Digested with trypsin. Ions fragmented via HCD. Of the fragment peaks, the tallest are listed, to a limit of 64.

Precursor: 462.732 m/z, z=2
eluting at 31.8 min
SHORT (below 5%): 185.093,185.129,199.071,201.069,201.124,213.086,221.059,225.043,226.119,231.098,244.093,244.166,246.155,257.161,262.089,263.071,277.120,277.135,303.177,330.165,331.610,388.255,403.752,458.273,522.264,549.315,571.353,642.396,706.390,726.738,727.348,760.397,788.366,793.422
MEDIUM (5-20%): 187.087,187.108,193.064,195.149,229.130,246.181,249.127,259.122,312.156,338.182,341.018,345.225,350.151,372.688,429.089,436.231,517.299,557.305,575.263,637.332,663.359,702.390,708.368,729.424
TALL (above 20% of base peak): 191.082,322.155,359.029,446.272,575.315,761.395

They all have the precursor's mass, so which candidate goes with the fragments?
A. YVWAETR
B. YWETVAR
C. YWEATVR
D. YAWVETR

The answer is B.

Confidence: confident
Annotated peaks:
- y2-NH3, 229.130
- y2, 246.155
- internal ETV-H2O, 312.156
- a2, 322.155
- internal ETV, 330.165
- y3, 345.225
- b2, 350.151
- y6-NH3++, 372.688
- y4, 446.272
- y5-H2O, 557.305
- y5, 575.315
- y6, 761.395